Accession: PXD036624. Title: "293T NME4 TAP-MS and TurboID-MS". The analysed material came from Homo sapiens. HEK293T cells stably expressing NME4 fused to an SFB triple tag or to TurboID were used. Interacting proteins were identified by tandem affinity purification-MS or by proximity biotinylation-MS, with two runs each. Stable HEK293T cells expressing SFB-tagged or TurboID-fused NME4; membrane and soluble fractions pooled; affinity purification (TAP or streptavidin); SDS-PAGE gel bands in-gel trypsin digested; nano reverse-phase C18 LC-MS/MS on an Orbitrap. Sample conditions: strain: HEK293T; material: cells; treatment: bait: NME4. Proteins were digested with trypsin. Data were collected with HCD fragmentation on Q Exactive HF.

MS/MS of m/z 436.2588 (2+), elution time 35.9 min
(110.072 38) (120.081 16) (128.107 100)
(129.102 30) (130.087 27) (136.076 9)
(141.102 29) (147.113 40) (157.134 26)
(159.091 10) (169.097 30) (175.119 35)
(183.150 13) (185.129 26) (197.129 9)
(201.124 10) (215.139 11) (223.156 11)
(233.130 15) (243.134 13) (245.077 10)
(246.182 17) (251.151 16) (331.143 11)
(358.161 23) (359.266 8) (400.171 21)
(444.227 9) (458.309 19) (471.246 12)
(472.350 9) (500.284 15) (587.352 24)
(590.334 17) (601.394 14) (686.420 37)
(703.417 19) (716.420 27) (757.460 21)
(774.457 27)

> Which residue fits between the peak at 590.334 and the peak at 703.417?
A gap of 113.083 fits leucine or isoleucine (L/I), residue mass 113.084.

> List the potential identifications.
PAIMQALK
Certainty: 0.99

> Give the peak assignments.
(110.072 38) [?] (120.081 16) [?] (128.107 100) [?]
(129.102 30) [y1-H2O] (130.087 27) [y1-NH3] (136.076 9) [?]
(141.102 29) [a2] (147.113 40) [y1] (157.134 26) [?]
(159.091 10) [?] (169.097 30) [b2] (175.119 35) [?]
(183.150 13) [?] (185.129 26) [?] (197.129 9) [?]
(201.124 10) [?] (215.139 11) [?] (223.156 11) [?]
(233.130 15) [?] (243.134 13) [?] (245.077 10) [?]
(246.182 17) [?] (251.151 16) [?] (331.143 11) [internal MQA]
(358.161 23) [?] (359.266 8) [?] (400.171 21) [?]
(444.227 9) [internal AIMQ] (458.309 19) [?] (471.246 12) [?]
(472.350 9) [?] (500.284 15) [?] (587.352 24) [?]
(590.334 17) [y5] (601.394 14) [?] (686.420 37) [?]
(703.417 19) [y6] (716.420 27) [?] (757.460 21) [?]
(774.457 27) [y7]